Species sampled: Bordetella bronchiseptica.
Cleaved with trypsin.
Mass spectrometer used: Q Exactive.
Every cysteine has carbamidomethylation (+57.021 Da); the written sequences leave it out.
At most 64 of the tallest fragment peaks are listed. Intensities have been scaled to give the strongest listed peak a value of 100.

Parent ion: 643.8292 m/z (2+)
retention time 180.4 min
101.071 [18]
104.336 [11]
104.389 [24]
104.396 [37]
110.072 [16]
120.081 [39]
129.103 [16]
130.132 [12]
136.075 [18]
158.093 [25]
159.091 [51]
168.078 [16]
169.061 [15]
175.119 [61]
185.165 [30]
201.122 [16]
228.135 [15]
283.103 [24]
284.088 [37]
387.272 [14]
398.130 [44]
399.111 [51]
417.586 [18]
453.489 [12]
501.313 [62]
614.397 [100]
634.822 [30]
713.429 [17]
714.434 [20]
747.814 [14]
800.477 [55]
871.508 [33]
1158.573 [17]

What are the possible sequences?
* QGDDAWLNIVR [very high, 99%]

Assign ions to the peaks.
175.119 y1, 387.272 y3, 501.313 y4, 614.397 y5, 800.477 y6, 871.508 y7, 1158.573 y10, 168.078 b2-18, 169.061 b2-17, 283.103 b3-18, 284.088 b3-17, 398.130 b4-18, 399.111 b4-17, 101.071 a1, 158.093 a2, 634.822 precursor-18^2, 228.135 internal LN, 159.091 imm. W

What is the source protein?
General L-amino acid-binding periplasmic protein AapJ (aapJ_3, A0ABR4RH99), residues 231 to 241.

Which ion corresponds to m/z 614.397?
What appears at m/z 614.397 is y5, namely the last 5 residues (LNIVR), charge 1+.

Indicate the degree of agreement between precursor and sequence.
The calculated m/z equals 643.8280; accordingly, the error equals +1.8 ppm.